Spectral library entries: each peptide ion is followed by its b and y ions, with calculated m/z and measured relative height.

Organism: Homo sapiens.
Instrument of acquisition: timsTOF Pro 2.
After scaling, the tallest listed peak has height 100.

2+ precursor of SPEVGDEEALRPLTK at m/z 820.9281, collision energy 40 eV
314.135	57	b3
361.245	23	y3
413.203	36	b4
458.297	100	y4
614.398	10	y5
798.520	45	y7
1056.605	9	y9
1171.632	9	y10
1228.653	48	y11
1327.722	10	y12
1393.696	29	b13

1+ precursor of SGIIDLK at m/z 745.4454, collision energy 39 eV
258.145	58	b3
371.229	55	b4
375.224	61	y3
486.256	26	b5
488.308	100	y4
599.340	29	b6
601.392	58	y5

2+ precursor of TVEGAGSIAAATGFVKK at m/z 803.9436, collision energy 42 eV
201.123	42	b2
275.208	32	y2
330.166	26	b3
374.276	22	y3
387.187	38	b4
458.225	21	b5
515.246	34	b6
521.345	28	y4
578.366	25	y5
602.278	13	b7
679.414	62	y6
715.362	12	b8
750.451	22	y7
786.399	21	b9
821.488	23	y8
857.436	23	b10
892.525	100	y9
1005.609	69	y10
1086.543	11	b13
1092.641	30	y11
1149.663	74	y12
1220.700	21	y13
1277.721	42	y14
1406.764	29	y15

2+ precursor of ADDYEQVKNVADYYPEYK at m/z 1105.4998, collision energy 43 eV
536.271	17	y4
699.335	59	y5
722.263	71	b6
862.398	34	y6
1162.537	66	b10
1348.602	100	b12

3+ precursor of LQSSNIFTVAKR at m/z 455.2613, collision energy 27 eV
242.150	53	b2
287.687	59	y5^2+
303.214	11	y2
329.182	27	b3
374.251	32	y3
417.763	44	y7^2+
473.319	82	y4
518.301	26	y9^2+
530.257	12	b5
561.817	18	y10^2+
574.367	84	y5
625.846	27	y11^2+
643.341	15	b6
721.436	100	y6
834.520	7	y7
948.562	28	y8
1035.595	28	y9
1122.627	6	y10

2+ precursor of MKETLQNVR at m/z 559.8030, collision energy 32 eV
389.185	36	b3
516.289	41	y4
629.373	20	y5
730.421	68	y6
859.463	100	y7
987.558	14	y8

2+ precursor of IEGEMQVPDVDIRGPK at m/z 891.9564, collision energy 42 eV
301.187	56	y3
429.198	40	b4
457.288	40	y4
570.372	58	y5
685.399	48	y6
688.297	55	b6
784.468	23	y7
787.365	96	b7
884.418	24	b8
899.495	24	y8
996.547	100	y9
999.445	11	b9
1095.616	68	y10
1098.514	52	b10
1213.541	10	b11
1223.674	41	y11
1354.715	63	y12
1483.757	32	y13